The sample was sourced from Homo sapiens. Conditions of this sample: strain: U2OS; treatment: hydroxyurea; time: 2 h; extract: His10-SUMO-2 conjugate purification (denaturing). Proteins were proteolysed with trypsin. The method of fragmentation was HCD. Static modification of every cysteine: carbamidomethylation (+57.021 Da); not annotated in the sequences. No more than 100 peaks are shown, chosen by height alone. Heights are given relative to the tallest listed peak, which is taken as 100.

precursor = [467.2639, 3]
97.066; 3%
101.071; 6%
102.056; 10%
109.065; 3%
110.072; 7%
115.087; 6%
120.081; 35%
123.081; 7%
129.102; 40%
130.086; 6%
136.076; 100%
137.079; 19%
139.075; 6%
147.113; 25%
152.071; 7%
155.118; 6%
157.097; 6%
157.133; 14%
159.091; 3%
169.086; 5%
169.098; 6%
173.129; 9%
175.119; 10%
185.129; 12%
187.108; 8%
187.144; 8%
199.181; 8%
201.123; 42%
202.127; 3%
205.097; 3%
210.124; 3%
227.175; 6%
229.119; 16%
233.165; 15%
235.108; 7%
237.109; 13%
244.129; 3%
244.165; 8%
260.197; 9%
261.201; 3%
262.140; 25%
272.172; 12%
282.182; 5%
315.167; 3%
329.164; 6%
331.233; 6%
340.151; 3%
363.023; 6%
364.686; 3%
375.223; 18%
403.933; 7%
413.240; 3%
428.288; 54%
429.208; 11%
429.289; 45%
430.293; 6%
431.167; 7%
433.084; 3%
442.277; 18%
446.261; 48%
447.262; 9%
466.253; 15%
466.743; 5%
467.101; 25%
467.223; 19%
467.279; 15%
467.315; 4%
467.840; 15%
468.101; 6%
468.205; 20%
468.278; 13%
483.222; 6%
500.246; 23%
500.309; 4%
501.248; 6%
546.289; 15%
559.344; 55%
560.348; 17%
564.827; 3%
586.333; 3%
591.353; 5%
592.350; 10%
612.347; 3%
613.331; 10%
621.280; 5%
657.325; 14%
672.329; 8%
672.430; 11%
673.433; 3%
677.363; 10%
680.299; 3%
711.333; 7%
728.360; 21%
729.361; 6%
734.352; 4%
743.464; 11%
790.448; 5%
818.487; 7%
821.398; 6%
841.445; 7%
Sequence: DIKN(deam)GQALLALDK, probability 0.95
Modifications: deamidation on N4 | Formula: C61H106N16O21 | Calculated mass: 1398.7718 Da | Share of listed intensity explained: 34% | Bond coverage: 8 of 12 | Source protein: Actin-binding LIM protein 1 (ABLIM1, O14639) | Position in protein: 232-244 | Protein's organism: Homo sapiens
Explained peaks: 101.071 -> imm Q, 129.102 -> y1-H2O, 130.086 -> y1-NH3, 147.113 -> y1, 201.123 -> a2, 202.127 -> a2 iso1, 229.119 -> b2, 244.129 -> y2-H2O, 262.140 -> y2, 329.164 -> b6^2, 364.686 -> b7^2, 375.223 -> y3, 413.240 -> internal-LALD, 429.208 -> internal-KN(deam)GQ, 446.261 -> y4, 447.262 -> y4 iso1, 559.344 -> y5, 560.348 -> y5 iso1, 586.333 -> y11^2, 657.325 -> b6, 672.430 -> y6, 673.433 -> y6 iso1, 711.333 -> b7-NH3, 728.360 -> b7, 729.361 -> b7 iso1, 743.464 -> y7, 841.445 -> b8